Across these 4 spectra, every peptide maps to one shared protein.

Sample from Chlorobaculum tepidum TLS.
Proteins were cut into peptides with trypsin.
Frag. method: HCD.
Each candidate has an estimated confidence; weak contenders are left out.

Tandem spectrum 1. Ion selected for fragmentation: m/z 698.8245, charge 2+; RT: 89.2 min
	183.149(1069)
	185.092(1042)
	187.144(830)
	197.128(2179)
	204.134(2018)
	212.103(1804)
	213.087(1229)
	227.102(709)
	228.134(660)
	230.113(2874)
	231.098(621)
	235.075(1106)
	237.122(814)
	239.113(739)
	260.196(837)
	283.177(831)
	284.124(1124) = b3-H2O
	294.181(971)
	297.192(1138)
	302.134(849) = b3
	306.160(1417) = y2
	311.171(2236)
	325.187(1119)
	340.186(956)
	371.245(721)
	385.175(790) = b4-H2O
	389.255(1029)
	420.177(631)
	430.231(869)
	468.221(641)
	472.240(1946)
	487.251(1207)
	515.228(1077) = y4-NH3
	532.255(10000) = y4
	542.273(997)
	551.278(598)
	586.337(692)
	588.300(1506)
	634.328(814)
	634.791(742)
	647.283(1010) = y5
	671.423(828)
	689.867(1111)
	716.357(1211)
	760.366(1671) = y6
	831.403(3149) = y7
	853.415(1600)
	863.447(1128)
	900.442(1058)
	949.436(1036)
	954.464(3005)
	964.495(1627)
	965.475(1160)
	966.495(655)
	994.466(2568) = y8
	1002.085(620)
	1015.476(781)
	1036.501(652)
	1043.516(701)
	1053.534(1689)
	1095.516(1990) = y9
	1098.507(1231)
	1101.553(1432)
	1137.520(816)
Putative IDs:
* TAETYALDPEMR - 0.98

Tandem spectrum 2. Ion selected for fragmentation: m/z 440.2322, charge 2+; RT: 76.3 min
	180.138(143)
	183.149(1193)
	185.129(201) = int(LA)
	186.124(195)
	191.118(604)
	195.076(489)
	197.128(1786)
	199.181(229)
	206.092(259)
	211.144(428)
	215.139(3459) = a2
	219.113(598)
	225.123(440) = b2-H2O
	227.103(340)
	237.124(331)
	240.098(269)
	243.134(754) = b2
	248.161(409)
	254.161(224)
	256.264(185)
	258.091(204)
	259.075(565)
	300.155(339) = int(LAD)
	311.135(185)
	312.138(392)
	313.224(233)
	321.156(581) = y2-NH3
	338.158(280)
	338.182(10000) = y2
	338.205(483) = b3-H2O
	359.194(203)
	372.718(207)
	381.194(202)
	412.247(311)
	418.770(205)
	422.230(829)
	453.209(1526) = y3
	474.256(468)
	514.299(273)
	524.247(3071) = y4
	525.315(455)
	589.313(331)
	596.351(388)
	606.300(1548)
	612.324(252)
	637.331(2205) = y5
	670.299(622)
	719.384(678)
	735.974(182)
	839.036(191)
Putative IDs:
* ELLADYR - 0.99

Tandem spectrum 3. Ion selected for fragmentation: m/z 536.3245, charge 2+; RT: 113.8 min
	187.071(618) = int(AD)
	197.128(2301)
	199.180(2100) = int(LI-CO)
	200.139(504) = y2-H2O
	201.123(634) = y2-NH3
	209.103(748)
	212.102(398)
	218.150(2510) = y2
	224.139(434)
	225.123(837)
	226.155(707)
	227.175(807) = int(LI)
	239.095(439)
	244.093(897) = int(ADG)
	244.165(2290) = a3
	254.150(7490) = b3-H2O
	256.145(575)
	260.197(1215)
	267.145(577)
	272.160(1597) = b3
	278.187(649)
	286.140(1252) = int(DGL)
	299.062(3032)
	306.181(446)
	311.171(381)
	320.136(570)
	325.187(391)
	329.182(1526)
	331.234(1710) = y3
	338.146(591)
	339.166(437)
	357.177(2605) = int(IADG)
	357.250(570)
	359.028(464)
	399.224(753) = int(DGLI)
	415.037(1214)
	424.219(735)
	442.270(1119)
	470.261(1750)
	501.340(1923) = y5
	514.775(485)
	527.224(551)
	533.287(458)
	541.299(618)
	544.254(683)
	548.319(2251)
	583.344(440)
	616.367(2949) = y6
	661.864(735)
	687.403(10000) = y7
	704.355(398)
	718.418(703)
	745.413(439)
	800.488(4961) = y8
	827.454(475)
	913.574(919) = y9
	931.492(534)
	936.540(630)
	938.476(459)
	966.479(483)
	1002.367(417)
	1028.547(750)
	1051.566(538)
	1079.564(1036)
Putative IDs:
* GTLIADGLIAK - 0.99

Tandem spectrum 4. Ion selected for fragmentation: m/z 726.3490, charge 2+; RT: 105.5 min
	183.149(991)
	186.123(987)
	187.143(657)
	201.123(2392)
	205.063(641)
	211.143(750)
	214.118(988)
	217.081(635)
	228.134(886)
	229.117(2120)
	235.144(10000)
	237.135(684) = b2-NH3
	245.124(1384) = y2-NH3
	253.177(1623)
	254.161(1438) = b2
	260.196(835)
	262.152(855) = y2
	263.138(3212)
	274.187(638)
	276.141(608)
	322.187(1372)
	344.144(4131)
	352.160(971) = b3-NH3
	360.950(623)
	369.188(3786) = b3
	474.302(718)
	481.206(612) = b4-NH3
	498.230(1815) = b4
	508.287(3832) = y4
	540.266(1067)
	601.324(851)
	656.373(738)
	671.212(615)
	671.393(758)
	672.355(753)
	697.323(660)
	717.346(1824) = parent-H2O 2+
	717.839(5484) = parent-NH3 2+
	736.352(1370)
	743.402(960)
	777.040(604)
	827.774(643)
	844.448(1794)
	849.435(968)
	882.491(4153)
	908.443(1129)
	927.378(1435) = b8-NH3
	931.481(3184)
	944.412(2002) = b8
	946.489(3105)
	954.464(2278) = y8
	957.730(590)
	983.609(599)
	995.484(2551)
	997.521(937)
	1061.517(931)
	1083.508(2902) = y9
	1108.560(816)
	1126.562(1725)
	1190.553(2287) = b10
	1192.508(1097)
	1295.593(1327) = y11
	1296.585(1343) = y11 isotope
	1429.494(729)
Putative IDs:
* RPDEPFSDFVSR - 0.99
Looks chimeric with: YVEDPLAEEM(+15.99)LK [z=2] - y2 260.196, b2 263.138, y6 736.352, y7 849.435, y8 946.489, y9 1061.517

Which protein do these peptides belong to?
magnesium chelatase (bchH-3, H2VFJ9).

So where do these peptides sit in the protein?
ELLADYR (650-656), RPDEPFSDFVSR (689-700), GTLIADGLIAK (896-906), TAETYALDPEMR (1206-1217).

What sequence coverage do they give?
Coverage 3% (42/1271 residues).